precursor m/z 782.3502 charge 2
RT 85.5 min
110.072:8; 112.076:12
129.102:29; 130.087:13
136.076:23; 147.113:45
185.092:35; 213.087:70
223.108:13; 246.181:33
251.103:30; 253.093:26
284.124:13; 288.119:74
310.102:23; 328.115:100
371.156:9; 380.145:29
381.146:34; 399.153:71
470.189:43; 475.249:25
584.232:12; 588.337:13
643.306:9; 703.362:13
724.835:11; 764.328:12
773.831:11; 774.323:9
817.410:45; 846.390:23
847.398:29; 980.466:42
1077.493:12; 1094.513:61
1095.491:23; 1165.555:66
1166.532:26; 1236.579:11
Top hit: DPDAANYNDINDVK, 99%
Modifications: none; Calculated monoisotopic mass: 1562.6849 Da; Precursor error: +0.6 ppm; Explained intensity: 73%; Bonds covered: 12 of 13; Protein: Inorganic pyrophosphatase (PPA1, Q15181); Residues: 163-176; Precursor neutral mass: 1562.686 Da
Assigned peaks: y1-H2O = 129.10, y1-NH3 = 130.09, Y immonium = 136.08, y1 = 147.11, a2 = 185.09, b2 = 213.09, y2 = 246.18, internal PDA = 284.12, b3-H2O = 310.10, b3 = 328.12, a4 = 371.16, b4-H2O = 381.15, b4 = 399.15, b5 = 470.19, y4 = 475.25, b6 = 584.23, y5 = 588.34, y6 = 703.36, y13++ = 724.84, p-NH3++ = 773.83, y7 = 817.41, y8 = 980.47, y9-NH3 = 1077.49, y9 = 1094.51, y10 = 1165.56, y11 = 1236.58

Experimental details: The material is from Homo sapiens. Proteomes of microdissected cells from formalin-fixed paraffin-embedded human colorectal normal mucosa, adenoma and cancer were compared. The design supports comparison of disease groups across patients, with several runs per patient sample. Conditions of this sample: material: colorectal tissue, microdissected cells (FFPE); clinical group: adenoma. Fragmentation by HCD.